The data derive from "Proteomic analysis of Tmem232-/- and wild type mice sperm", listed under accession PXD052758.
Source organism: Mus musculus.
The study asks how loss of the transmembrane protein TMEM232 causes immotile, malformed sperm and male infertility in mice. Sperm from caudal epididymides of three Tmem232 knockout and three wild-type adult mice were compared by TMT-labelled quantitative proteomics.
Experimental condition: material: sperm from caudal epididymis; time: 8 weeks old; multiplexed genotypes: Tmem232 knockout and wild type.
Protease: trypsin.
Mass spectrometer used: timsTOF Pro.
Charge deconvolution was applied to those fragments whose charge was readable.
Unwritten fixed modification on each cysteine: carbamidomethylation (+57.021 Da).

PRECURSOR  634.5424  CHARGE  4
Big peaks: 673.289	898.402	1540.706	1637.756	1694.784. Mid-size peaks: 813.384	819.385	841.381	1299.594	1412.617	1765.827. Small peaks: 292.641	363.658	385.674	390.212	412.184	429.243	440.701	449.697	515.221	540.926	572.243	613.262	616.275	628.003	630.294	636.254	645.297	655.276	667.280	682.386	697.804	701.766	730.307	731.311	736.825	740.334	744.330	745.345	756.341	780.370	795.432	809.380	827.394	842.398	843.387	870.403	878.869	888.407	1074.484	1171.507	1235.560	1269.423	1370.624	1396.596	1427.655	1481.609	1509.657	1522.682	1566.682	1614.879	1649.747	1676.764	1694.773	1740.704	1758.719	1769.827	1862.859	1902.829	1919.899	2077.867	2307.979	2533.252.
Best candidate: not identified
Observed mass: 2534.140 Da